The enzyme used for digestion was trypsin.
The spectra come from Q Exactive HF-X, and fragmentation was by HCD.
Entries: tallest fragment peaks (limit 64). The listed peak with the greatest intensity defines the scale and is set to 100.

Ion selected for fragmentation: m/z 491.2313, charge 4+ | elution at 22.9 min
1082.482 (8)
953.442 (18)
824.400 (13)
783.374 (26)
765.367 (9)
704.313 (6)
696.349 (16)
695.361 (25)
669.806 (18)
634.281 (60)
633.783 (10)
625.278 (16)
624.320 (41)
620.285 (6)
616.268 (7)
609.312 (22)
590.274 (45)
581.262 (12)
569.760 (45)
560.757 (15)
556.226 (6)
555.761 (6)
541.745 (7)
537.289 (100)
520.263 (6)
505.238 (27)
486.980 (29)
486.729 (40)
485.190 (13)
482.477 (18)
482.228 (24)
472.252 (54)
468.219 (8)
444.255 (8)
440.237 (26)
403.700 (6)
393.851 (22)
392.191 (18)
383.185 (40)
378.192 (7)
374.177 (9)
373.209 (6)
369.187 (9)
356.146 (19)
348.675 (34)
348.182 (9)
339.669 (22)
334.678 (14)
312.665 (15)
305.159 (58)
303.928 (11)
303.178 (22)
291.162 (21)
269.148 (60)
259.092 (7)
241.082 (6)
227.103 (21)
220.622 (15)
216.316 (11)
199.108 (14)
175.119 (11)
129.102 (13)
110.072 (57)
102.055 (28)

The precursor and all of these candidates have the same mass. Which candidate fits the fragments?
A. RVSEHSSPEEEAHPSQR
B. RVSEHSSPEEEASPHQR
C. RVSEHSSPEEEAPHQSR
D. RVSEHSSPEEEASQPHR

B - RVSEHSSPEEEASPHQR. Per candidate, the matched b and y ions number 24 for A, 28 for B, 23 for C and 25 for D.

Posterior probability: 99%
Marked peaks:
mz,ion
102.055,Imm-E
110.072,Imm-H
175.119,y_1
199.108,int PE-CO
220.622,y_3(2+)
227.103,int PE
241.082,int EE-H2O
259.092,int EE
269.148,y_4(2+)
303.178,y_2
305.159,b_5(2+)
312.665,y_5(2+)
339.669,b_6-H2O(2+)
348.182,y_6(2+)
348.675,b_6(2+)
356.146,int PEE
383.185,b_7-H2O(2+)
392.191,b_7(2+)
393.851,y_10(3+)
403.700,y_7-H2O(2+)
440.237,y_3
444.255,a_4
468.219,y_8-H2O(2+)
472.252,b_4
485.190,int PEEE
486.729,precursor-H2O(4+)
486.980,precursor-NH3(4+)
505.238,b_9(2+)
520.263,y_4-NH3
537.289,y_4
541.745,y_9(2+)
556.226,int PEEEA
560.757,b_10-H2O(2+)
569.760,b_10(2+)
581.262,y_10-H2O(2+)
590.274,y_10(2+)
609.312,b_5
624.320,y_5
625.278,b_11-H2O(2+)
633.783,y_11(2+)
634.281,b_11(2+)
669.806,b_12(2+)
695.361,y_6
696.349,b_6
704.313,b_13-H2O(2+)
765.367,b_7-H2O
783.374,b_7
824.400,y_7
953.442,y_8
1082.482,y_9